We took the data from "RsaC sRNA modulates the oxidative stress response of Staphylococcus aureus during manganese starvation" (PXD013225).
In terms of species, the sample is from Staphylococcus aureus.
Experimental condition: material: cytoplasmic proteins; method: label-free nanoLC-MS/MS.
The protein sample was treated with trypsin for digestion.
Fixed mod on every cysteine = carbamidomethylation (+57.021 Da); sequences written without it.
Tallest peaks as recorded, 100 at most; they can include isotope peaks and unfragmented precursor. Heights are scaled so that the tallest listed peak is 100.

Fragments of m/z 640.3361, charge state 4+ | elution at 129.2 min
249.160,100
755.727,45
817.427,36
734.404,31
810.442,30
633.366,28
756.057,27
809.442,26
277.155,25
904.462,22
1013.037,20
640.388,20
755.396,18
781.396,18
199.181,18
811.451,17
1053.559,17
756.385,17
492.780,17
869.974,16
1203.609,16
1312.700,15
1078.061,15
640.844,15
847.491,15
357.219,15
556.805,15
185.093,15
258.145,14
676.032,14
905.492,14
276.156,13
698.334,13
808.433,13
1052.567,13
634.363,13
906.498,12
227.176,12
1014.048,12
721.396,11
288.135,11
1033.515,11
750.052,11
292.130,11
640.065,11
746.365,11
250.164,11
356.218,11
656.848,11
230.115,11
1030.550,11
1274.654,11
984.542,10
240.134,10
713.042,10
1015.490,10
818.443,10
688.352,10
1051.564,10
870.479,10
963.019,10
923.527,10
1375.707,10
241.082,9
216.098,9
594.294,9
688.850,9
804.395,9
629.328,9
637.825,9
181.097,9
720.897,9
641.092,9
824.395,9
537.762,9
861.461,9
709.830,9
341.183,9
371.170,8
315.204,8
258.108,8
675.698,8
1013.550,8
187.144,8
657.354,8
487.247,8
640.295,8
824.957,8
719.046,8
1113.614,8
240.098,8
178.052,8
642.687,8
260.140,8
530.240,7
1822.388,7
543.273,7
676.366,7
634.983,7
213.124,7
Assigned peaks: y2 +EK = 276.156, y5 +PFI = 633.366, y6 +T = 734.404, y7 +I = 847.491, y8 +H = 984.542, y8 2+ = 492.780, y10 2+ +GA = 556.805, y12 +AE = 1312.700, y12 2+ = 656.848, y13 2+ +K = 720.897, y16 2+ +NAI = 869.974, y17 2+ +A = 905.492, y19 2+ +TN = 1013.037, y19 3+ = 675.698, b2 +LY = 277.155, y2-H2O = 258.145, y4-NH3 2+ = 260.140, y16-NH3 2+ = 861.461, b17-NH3 2+ = 904.462, a2 = 249.160, int(AEG-H2O) = 240.098, int(AEG) = 258.108, int(NANA) = 371.170, a2 iso1 = 250.164, y12 2+ iso1 = 657.354, y19 3+ iso1 = 676.032, y19 3+ iso2 = 676.366, y13 2+ iso1 = 721.396, y16 2+ iso1 = 870.479
Assignment: LYQETNANAIKAEGAHITPFIEK, secure
Chemical formula: C115H180N30O36
Monoisotopic mass: 2557.3177 Da
Error: -0.9 ppm
Share of listed intensity explained: 36%
Bond coverage: 12 of 22
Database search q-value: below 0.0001
Protein's organism: Staphylococcus aureus
Residues whose order the peaks leave open: L1-Y2, Q3-E4, T5-N6, N8-I10, A12-E13, G14-A15, P19-I21, E22-K23